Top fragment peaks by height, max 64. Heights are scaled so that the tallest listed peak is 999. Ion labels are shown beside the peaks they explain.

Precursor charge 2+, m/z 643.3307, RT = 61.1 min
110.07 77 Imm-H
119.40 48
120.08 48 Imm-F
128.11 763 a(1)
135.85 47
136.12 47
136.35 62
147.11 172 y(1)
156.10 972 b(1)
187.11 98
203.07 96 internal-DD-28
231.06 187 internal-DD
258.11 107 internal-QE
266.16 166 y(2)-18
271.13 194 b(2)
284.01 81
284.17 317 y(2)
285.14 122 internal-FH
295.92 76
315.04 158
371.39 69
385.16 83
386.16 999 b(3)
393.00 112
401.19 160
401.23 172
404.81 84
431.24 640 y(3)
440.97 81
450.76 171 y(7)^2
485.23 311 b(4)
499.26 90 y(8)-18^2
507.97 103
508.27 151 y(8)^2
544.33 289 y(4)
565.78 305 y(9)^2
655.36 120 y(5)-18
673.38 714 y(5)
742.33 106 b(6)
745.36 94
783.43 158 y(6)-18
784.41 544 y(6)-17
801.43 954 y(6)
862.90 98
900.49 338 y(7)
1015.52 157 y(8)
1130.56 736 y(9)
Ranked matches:
1. [Acetyl]-LDDVQEIFHK (99%)
Modifications: acetylation on the N-terminus | Molecular formula: C58H88N14O19 | Backbone bonds with an ion: 9 of 9 | Source protein: Probable guanine nucleotide exchange factor MCF2L2 (MCF2L2, Q86YR7) | Observed mass: 1284.647 Da | Residues whose order the peaks leave open: none

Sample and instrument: The sample derives from Homo sapiens. Protease: trypsin. Tandem mass spectra were obtained by HCD.